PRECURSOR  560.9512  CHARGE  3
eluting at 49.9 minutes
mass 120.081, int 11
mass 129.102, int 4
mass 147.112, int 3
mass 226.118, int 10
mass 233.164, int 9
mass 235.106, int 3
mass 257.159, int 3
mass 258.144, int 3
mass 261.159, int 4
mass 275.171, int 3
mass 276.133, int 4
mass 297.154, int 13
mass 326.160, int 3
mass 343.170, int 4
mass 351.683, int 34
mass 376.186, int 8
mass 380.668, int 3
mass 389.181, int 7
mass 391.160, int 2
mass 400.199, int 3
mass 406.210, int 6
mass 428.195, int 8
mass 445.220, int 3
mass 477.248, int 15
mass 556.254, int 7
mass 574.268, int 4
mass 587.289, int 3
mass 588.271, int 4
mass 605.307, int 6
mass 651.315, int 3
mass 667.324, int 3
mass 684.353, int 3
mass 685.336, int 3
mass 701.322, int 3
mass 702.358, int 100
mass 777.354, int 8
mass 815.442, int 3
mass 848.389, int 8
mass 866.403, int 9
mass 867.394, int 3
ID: FLDFQGSAIPQAMQK, 99%
Calculated monoisotopic mass: 1679.8341 Da
Error: -1.4 ppm
Matched intensity: 89%
Bonds covered: 10 of 14
Protein: Prostaglandin reductase 3 (PTGR3, Q8N4Q0)
Position in protein: 21-35
Peak annotations: y6 (702.358), y6^2+ (351.683), y4 (477.248), PQA internal (297.154), Imm-F (120.081), PQ internal (226.118), a2 (233.164), b8 (866.403), b8-H2O (848.389), b7-H2O (777.354), b3 (376.186), PQAM internal (428.195), PQAMQ internal (556.254), y3-NH3 (389.181), y3 (406.210), y5 (605.307), b2 (261.159), FQ internal (276.133), y6-NH3^2+ (343.170), y1-H2O (129.102), y7 (815.442), y2 (275.171), y2-NH3 (258.144), y6-NH3 (685.336), b5 (651.315), y2-H2O (257.159), y1 (147.112), DFQ internal (391.160)

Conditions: Species of origin: Homo sapiens. Fragmentation type: HCD.